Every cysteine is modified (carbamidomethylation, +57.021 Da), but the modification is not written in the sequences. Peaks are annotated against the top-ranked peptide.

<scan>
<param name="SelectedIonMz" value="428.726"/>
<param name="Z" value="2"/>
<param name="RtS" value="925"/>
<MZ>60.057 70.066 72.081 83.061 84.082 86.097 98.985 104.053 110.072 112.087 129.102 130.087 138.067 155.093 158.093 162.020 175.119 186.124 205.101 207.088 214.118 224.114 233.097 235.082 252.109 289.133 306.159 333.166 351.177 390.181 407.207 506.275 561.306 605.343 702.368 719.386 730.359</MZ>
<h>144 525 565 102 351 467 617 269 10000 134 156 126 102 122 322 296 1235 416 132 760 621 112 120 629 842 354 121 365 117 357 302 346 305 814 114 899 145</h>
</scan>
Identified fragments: imm(V) 72.081, imm(M) 104.053, imm(H) 110.072, imm(R-NH3) 112.087, y1-NH3 158.093, y1 175.119, internal NV-CO 186.124, internal TM-CO 205.101, internal NV 214.118, a2 224.114, internal TM 233.097, b2-NH3 235.082, b2 252.109, y2-NH3 289.133, y2 306.159, b3-H2O 333.166, b3 351.177, y3-NH3 390.181, y3 407.207, y4 506.275, y5 605.343, y6 719.386
Peptide call: HNVVTMR - 0.99
Modified residues: none; Chemical formula: C35H61N13O10S; Calculated mass: 855.4385 Da; Backbone bonds with an ion: 6 of 6; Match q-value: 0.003; Source protein: Inter-alpha-trypsin inhibitor heavy chain H3 (ITIH3, Q06033); Protein positions: 60-66; Species: Homo sapiens; Precursor neutral mass: 855.437 Da; Termini: one end was not made by the enzyme

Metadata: The sample material stems from Homo sapiens. Experimental condition: material: skin, hip; extract: cellular fraction (NaCl/CHAPS). The enzyme used for digestion was trypsin. The data come from LTQ Orbitrap Velos.